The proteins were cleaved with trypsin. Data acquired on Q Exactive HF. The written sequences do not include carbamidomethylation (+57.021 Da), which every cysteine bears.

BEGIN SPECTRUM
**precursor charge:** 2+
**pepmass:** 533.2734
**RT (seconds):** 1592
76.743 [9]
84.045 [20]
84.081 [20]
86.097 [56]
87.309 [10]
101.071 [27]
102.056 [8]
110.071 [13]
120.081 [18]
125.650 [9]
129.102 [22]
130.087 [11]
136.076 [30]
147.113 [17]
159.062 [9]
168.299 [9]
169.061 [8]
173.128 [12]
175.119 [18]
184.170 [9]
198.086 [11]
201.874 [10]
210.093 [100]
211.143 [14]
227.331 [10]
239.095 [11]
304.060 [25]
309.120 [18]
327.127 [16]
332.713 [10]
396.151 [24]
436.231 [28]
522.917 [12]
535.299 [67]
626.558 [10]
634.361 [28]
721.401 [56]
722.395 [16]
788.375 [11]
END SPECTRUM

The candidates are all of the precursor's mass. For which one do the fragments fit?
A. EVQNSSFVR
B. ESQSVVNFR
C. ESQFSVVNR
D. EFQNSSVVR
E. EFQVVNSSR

B, which is ESQSVVNFR. How many b and y ions match? 1 for A, 5 for B, 2 for C, 1 for D and 1 for E.

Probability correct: 0.90
Interpreted peaks: 535.299 is y4 | 721.401 is y6 | 436.231 is y3 | 634.361 is y5 | 101.071 is imm(Q) | 84.045 is imm(E-H2O) | 175.119 is y1 | 120.081 is imm(F) | 327.127 is b3-H2O | 102.056 is a1